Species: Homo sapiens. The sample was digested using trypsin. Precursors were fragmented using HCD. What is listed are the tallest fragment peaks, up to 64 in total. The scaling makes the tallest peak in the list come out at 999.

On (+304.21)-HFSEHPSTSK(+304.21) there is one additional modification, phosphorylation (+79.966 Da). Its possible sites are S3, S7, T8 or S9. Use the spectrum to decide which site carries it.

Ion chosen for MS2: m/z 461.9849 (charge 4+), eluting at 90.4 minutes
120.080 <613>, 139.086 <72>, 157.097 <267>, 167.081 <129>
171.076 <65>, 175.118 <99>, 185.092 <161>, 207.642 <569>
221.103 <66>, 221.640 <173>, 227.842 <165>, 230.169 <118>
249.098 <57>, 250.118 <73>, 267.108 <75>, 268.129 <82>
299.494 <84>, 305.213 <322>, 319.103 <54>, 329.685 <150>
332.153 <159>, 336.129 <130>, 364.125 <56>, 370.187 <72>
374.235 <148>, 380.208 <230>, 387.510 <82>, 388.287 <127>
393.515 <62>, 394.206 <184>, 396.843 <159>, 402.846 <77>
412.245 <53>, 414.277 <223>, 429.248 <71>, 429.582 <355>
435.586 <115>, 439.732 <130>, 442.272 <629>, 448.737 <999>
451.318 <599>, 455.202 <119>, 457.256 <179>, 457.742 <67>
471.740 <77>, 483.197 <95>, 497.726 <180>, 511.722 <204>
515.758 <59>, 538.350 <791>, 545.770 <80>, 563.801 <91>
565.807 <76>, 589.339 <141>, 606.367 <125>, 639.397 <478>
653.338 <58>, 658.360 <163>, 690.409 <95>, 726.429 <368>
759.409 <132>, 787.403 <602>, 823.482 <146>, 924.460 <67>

Result: site S3, (+304.21)-HFS(+79.97)EHPSTSK(+304.21). b5(2+) at 511.722, y4 at 726.429 and y5 at 823.482 can be matched with the modification on S3, but not with it on S7. The site that agrees with b5(2+) at 511.722, y3 at 639.397 and y4 at 726.429 is S3 and not T8. S3 accounts for y2 at 538.350, y3 at 639.397 and y4 at 726.429, which S9 cannot do.

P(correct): 99%
Peak identities:
Imm-F 120.080
PS-CO internal 157.097
PS-H2O internal 167.081
PS internal 185.092
b1(2+) 221.640
EH-H2O internal 249.098
EH internal 267.108
tag ion 305.213
b3-H3PO4(2+) 329.685
b4-H3PO4(2+) 394.206
b7(3+) 402.846
y5(2+) 412.245
a1 414.277
b1 442.272
y1 451.318
b5(2+) 511.722
y2 538.350
b2 589.339
y3 639.397
y9-H3PO4(2+) 653.338
b3-H3PO4 658.360
y4 726.429
b4-H3PO4 787.403
y5 823.482
b5-H3PO4 924.460